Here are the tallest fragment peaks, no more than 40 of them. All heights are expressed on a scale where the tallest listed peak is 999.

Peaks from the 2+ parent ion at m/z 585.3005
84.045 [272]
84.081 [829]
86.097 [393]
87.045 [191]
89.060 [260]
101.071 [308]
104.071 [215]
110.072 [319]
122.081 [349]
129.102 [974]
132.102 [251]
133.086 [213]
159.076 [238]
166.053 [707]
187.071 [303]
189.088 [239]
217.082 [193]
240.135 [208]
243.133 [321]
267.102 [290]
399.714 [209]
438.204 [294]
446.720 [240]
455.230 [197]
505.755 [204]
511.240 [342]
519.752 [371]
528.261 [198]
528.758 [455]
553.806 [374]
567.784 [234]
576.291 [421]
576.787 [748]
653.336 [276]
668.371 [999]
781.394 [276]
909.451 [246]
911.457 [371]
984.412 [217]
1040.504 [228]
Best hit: (pyro)-QERKQQQEL (very high)
Modifications: cyclisation to pyroglutamate on the N-terminus; Precursor mass error: +2.4 ppm; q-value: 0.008; Protein match: Ribosomal RNA processing protein 36 homolog (RRP36, Q96EU6); Protein positions: 183-191; Precursor neutral mass: 1168.586 Da
Ion assignments:
mz,ion
84.045,a1
84.081,immonium K-NH3
86.097,immonium L/I
101.071,immonium Q
132.102,y1
243.133,y2-H2O
446.720,b7-NH3^2
455.230,b7^2
511.240,b8-NH3^2
519.752,b8^2
576.291,parent-H2O^2
576.787,parent-NH3^2
653.336,b5
781.394,b6
909.451,b7

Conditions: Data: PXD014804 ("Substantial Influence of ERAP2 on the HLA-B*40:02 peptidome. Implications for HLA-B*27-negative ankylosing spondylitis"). Sample source (organism): Homo sapiens. Conditions of this sample: strain: HMy2.C1R transfected with HLA-B*40:02; material: B lymphoblastoid cells; extract: HLA class I-bound peptides (W6/32 immunoaffinity, acid elution). These peptides were analyzed without prior protease digestion. The fragmentation method was HCD, and the measurements were made on Q Exactive.